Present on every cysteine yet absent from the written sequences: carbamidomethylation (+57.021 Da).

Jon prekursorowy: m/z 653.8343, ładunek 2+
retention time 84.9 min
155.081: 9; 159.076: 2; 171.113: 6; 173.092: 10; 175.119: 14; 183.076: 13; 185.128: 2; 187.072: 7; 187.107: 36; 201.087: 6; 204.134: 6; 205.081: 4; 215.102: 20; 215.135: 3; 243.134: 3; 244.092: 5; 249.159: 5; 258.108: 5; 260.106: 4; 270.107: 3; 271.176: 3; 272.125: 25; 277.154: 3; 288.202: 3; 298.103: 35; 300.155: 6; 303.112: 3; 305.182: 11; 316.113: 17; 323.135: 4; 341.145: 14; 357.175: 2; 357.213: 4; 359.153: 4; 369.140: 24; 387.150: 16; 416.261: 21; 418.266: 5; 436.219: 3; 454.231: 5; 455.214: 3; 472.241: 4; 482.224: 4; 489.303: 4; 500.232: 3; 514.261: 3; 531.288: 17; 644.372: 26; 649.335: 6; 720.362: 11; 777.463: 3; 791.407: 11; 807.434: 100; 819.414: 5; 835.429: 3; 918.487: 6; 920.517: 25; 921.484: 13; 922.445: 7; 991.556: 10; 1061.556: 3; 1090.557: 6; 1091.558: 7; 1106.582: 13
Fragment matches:
175.119,y1
288.202,y2
416.261,y3
531.288,y4
644.372,y5
807.434,y6
920.517,y7
991.556,y8
1106.582,y9
201.087,b2
316.113,b3
387.150,b4
500.232,b5
271.176,y2-NH3
514.261,y4-NH3
183.076,b2-H2O
298.103,b3-H2O
369.140,b4-H2O
482.224,b5-H2O
173.092,a2
359.153,a4
472.241,a5
159.076,int. AD-CO
185.128,int. AI
187.072,int. AD
244.092,int. DQ
249.159,int. IY-CO
258.108,int. ADA
277.154,int. IY
300.155,int. DAI
357.175,int. IDQ
Leading candidate: EADAIYIDQIR
How sure: secure
Molecular formula: C57H91N15O20
Calculated monoisotopic mass: 1305.6565 Da
Share of listed intensity explained: 62%
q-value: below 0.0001
Protein match: GMP synthase [glutamine-hydrolyzing] (guaA, Q5LRL6)
Residues: 420-430
Organism: Ruegeria pomeroyi
Residues whose order the peaks leave open: E1-A2

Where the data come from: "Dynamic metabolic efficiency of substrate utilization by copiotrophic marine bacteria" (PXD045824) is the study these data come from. The study's record names Alteromonas macleodii and Ruegeria pomeroyi DSS-3. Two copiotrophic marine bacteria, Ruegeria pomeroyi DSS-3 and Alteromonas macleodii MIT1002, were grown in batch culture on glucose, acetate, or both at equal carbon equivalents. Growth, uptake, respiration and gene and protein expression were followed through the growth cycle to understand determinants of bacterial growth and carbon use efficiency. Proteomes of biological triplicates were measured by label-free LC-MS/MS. Conditions of this sample: strain: DSS-3; material: cells; medium: acetate. Digest: trypsin. Acquired on Orbitrap Fusion.